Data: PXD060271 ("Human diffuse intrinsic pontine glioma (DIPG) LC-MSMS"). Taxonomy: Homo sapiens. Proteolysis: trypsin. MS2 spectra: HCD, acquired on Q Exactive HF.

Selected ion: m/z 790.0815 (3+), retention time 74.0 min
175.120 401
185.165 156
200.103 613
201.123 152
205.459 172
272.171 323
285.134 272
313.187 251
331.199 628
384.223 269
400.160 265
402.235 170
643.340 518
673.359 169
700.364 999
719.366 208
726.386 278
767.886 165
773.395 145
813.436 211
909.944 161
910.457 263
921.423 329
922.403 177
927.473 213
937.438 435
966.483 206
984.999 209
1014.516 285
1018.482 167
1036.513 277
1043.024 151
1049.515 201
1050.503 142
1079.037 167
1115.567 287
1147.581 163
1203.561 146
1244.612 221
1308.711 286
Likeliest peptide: LVSHLTAQLNELKEQMTEQR - 90%
PTMs: none; Calculated monoisotopic mass: 2367.2216 Da; Mass error: +0.4 ppm; Share of listed intensity explained: 15%; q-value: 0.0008; Precursor neutral mass: 2367.223 Da
Fragment assignments: 175.120 = y1; 185.165 = a2; 719.366 = y18^3; 909.944 = y15^2; 921.423 = y7; 966.483 = y16^2; 1049.515 = y8